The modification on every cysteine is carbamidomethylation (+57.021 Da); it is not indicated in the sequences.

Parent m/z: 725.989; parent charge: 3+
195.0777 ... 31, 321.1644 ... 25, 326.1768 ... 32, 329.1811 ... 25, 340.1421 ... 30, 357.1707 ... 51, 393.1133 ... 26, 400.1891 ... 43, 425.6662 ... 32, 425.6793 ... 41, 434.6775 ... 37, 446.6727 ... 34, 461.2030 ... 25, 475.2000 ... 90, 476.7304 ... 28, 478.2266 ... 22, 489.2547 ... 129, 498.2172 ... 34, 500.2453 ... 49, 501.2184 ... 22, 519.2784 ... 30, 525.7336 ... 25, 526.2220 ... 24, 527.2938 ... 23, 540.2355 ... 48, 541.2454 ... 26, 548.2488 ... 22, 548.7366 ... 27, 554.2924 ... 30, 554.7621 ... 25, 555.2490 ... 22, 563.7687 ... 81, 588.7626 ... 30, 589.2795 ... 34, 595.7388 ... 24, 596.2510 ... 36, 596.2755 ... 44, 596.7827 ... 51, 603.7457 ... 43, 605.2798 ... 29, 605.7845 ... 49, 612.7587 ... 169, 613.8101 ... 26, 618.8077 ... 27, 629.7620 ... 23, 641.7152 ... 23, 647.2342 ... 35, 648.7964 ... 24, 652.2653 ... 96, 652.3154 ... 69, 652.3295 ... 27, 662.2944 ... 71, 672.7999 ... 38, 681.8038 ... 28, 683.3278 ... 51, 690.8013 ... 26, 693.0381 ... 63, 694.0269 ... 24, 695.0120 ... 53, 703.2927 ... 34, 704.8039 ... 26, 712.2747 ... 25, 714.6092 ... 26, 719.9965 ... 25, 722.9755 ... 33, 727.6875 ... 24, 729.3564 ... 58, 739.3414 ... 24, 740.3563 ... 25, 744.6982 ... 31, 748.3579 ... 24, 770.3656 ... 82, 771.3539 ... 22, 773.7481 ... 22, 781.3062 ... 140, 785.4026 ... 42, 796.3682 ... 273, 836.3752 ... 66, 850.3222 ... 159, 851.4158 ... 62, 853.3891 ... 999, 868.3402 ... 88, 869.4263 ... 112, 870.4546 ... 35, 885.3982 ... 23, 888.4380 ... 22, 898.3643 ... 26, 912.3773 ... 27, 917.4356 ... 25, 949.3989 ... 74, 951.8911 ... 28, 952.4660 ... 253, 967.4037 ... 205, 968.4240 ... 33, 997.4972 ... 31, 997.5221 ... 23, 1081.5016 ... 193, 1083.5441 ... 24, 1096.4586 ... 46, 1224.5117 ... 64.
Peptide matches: {"KS[+79.9663]QDLESVQEVGGSYWQR": "near certain"}
Modified residues: phosphorylation on S2 | Formula: C90H139N26O35P | Calculated monoisotopic mass: 2174.9634 Da | Bond coverage: 11 of 17 | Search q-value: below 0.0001 | Protein: HEAT repeat-containing protein 1 (HEATR1, Q9H583) | Position in protein: 1189-1206
Matched peaks: b3-98 326.1768, b7-18^2 425.6662, b7^2 434.6775, b8-18^2 475.2000, y8^2 476.7304, y3 489.2547, y9^2 541.2454, b5-98 554.2924, b10-98^2 563.7687, y10-18^2 596.2755, y10-18^2+i 596.7827, b10-18^2 603.7457, y10^2 605.2798, b10^2 612.7587, b5 652.2653, y4 652.3154, b11^2 662.2944, b12-18^2 681.8038, b6-98 683.3278, b12^2 690.8013, prec-18^3 719.9965, y5 739.3414, b7-98 770.3656, b6 781.3062, y6 796.3682, y7-17 836.3752, b7-18 850.3222, y7 853.3891, b7 868.3402, b8-98 869.4263, b8-18 949.3989, y8 952.4660, b8 967.4037, b9-98 997.4972, y9 1081.5016, b10 1224.5117

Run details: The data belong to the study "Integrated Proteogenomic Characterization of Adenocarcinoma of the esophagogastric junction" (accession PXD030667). Organism(s): Homo sapiens. The digesting enzyme was trypsin. Acquisition instrument: autoflex.